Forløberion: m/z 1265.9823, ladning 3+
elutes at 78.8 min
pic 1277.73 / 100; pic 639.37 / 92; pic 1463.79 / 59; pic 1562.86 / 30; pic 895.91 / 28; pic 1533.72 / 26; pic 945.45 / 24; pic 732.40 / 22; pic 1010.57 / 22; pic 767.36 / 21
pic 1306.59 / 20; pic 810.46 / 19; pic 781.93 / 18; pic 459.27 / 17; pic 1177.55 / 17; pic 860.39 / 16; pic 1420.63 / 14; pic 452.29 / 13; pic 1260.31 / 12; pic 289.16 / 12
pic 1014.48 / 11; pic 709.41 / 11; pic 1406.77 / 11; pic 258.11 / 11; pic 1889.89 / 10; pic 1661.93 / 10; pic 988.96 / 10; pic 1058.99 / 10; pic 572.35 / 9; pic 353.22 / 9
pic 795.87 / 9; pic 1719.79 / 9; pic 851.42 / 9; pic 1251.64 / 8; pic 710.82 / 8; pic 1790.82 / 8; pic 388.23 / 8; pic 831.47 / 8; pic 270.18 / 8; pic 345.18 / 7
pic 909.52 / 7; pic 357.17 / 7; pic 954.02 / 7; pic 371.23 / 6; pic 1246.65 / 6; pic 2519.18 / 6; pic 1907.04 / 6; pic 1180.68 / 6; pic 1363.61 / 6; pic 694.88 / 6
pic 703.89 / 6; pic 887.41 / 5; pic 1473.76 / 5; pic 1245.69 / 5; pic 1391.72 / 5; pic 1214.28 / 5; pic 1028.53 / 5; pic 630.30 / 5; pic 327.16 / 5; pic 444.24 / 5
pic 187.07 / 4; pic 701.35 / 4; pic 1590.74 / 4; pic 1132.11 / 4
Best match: [+43.0058]-ILTVEDHYYEGGIGEAVSSAVVGEPGITVTHLAVNR
Posterior probability: 99%
Calculated monoisotopic mass: 3794.9115 Da; Precursor mass error: +3.6 ppm; Share of listed intensity explained: 94%; Cleavages seen: 28 of 35; Protein match: Transketolase (TKT, P29401); Protein positions: 556-591; Protein's organism: Homo sapiens; Observed mass: 3794.925 Da
Peak assignments: 289.16: y2 | 388.23: y3 | 459.27: y4 | 572.35: y5 | 709.41: y6 | 810.46: y7 | 909.52: y8 | 1010.57: y9 | 1180.68: y11 | 1277.73: y12 | 639.37: y12 2+ | 1406.77: y13 | 703.89: y13 2+ | 1463.79: y14 | 732.40: y14 2+ | 1562.86: y15 | 781.93: y15 2+ | 1661.93: y16 | 831.47: y16 2+ | 1907.04: y19 | 954.02: y19 2+ | 1132.11: y23 2+ | 1391.72: y28 2+ | 270.18: b2 | 371.23: b3 | 851.42: b7 | 1014.48: b8 | 1177.55: b9 | 1306.59: b10 | 1363.61: b11 | 1420.63: b12 | 710.82: b12 2+ | 1533.72: b13 | 767.36: b13 2+ | 1590.74: b14 | 795.87: b14 2+ | 1719.79: b15 | 860.39: b15 2+ | 1790.82: b16 | 895.91: b16 2+ | 1889.89: b17 | 945.45: b17 2+ | 988.96: b18 2+ | 2519.18: b24 | 694.88: y13-H2O 2+ | 353.22: b3-H2O | 452.29: b4-H2O | 1058.99: b20-H2O 2+ | 1260.31: precursor-NH3 3+ | 187.07: internal EG | 258.11: internal GEA | 345.18: internal AVSS | 357.17: internal EGGI

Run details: Source organism: Homo sapiens. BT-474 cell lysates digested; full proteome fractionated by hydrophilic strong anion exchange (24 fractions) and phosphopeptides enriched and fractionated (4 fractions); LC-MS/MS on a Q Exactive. Experimental condition: strain: BT-474; material: cultured breast cancer cells; extract: full proteome, hydrophilic strong anion exchange fractionation; fraction: 23. Digestion of the proteins employed trypsin. Tandem mass spectra were obtained by HCD.